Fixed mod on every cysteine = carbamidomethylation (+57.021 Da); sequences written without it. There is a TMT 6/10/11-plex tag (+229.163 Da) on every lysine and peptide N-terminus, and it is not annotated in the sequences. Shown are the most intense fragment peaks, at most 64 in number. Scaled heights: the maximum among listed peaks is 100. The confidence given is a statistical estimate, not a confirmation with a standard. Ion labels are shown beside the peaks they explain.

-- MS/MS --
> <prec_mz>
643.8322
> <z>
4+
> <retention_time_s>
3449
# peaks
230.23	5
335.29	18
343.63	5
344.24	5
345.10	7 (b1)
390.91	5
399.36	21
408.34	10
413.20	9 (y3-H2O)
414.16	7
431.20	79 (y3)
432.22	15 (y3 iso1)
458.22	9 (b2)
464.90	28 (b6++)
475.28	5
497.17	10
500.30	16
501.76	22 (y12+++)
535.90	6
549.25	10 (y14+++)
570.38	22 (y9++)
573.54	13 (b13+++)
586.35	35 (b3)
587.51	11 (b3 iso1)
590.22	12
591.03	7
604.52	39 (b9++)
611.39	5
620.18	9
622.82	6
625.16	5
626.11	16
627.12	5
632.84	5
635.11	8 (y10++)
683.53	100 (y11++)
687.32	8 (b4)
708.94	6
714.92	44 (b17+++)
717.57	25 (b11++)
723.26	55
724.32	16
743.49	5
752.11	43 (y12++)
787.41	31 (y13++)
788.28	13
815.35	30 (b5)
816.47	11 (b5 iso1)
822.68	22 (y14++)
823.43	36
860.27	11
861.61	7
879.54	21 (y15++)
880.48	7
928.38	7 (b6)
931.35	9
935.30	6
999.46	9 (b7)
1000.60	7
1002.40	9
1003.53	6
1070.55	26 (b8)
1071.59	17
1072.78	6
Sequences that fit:
* DLQTQLAAHPEQRPDPDQQR [0.99]
Mass error: +0.2 ppm
Share of listed intensity explained: 63%
Backbone bonds with an ion: 13 of 19
Organism: Paratrimastix pyriformis
Residues whose order the peaks leave open: Q12-R13, P14-D17, Q18-R20

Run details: The material is from Paratrimastix pyriformis. Recorded for this sample: material: cells; tmt channels: differential centrifugation subcellular fractions (LOPIT). Digestion protease: trypsin. Recorded with CID fragmentation (instrument: Orbitrap Fusion). Fragment masses are of low resolution, good to about 0.5 m/z.